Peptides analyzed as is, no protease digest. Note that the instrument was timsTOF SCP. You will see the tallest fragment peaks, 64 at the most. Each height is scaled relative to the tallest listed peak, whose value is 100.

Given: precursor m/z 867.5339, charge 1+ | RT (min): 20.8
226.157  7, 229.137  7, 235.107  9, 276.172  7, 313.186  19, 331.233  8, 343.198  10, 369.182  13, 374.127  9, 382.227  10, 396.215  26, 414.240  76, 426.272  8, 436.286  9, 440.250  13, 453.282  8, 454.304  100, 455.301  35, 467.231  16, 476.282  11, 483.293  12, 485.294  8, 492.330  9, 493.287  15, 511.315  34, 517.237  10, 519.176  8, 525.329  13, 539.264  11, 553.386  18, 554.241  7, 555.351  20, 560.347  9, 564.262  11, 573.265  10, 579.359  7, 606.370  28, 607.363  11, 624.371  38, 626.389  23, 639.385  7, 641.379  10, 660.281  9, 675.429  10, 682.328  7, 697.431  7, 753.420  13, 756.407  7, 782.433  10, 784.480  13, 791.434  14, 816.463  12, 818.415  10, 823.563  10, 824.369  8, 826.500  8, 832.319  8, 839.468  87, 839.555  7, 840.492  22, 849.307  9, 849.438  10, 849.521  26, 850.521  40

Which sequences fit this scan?
AVAATPIPK
Estimated probability: 99%

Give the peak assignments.
y4 (454.304), b5 (414.240), p-NH3 (850.521), b7 (624.371), y4 isotope (455.301), b7-H2O (606.370), p-H2O (849.521), b5-H2O (396.215), y6 (626.389), y5 (555.351), b4 (313.186), b6-H2O (493.287), b7-H2O isotope (607.363), internal-VAAT (343.198), y4-H2O (436.286), y2-H2O (226.157), y7 (697.431)

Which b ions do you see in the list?
b4, b5 and b7.

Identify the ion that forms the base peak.
Ion: y4. m/z: 454.304. Corresponds to the last 4 residues (PIPK), charge 1+.

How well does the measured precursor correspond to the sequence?
The m/z calculates to 867.5298, so the error is +4.7 ppm.